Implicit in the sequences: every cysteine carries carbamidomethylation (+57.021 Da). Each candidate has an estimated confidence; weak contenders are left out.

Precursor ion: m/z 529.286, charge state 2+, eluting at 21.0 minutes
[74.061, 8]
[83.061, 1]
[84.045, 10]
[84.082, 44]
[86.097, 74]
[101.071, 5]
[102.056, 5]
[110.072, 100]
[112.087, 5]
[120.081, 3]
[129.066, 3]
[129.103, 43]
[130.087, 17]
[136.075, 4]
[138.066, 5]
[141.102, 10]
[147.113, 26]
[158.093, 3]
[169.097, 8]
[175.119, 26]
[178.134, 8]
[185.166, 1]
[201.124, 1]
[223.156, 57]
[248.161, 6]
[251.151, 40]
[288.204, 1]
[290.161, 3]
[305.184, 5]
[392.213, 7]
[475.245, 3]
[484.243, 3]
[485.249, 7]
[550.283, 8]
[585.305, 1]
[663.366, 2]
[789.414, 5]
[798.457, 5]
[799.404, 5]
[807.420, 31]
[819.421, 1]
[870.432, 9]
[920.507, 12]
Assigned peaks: imm T = 74.06, imm K-NH3 = 84.08, imm L/I = 86.10, imm H = 110.07, y1-H2O = 129.10, y1-NH3 = 130.09, y1 = 147.11, internal SL = 201.12, a2 = 223.16, y2 = 248.16, b2 = 251.15, b3-H2O = 290.16, y3 = 305.18, y4 = 392.21, y6 = 550.28, y7 = 663.37, y9-H2O = 789.41, y9 = 807.42, y10 = 920.51
Call: HLGSLGTSGTK
Reliability: secure
Modified residues: none
Chemical formula: C44H76N14O16
Explained intensity: 79%
Backbone bonds with an ion: 8 of 10
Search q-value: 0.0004
Protein: Endoplasmin homolog (LMXM_08_29_0760, E9AM02)
Neutral mass: 1056.557 Da

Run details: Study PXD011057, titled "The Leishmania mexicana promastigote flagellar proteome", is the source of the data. Material from Leishmania mexicana MHOM/GT/2001/U1103 was analysed. The study defines the protein composition of the Leishmania mexicana promastigote flagellum. Promastigotes were deflagellated by calcium shock and mechanical shearing; isolated flagella and deflagellated cell bodies were each split into detergent-soluble and detergent-insoluble fractions, and the four fractions were compared by label-free spectral index quantitation (SINQ) to find proteins enriched in each. Recorded for this sample: run type: fraction series; time: promastigote stage; material: deflagellated cell bodies; extract: detergent-soluble (1% octylglucoside supernatant); fraction: gel slice 3. The proteins had been digested by trypsin. Spectrometer: Q Exactive.